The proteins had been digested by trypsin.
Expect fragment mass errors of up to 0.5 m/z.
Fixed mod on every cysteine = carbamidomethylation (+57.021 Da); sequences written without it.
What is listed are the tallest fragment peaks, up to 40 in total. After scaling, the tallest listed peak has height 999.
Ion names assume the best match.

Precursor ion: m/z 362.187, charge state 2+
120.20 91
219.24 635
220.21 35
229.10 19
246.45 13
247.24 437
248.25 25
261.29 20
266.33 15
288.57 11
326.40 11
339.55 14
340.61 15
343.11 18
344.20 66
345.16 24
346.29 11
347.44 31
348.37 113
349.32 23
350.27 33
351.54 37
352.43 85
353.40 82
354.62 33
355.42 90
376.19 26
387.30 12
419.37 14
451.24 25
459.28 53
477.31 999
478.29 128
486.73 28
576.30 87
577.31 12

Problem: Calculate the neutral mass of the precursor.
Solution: The calculation (m/z − 1.00728) × 2 returns 722.359 Da.

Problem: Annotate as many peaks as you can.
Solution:
| m/z | ion |
|---|---|
| 261.29 | y3+ +GGK |
| 477.31 | y5+ +ES |
| 576.30 | y6+ +V |
| 247.24 | b2+ +FV |
| 376.19 | b3+ +E |
| 459.28 | y5-H2O+ |
| 219.24 | a2+ |
| 348.37 | y4+ or a3+ |
| 478.29 | y5+ isotope |

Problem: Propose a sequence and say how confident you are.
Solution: FVESGGK (confidence 99%)

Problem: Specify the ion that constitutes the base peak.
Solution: mz=477.31; ion=y5+; description=the last 5 residues (ESGGK), charge 1+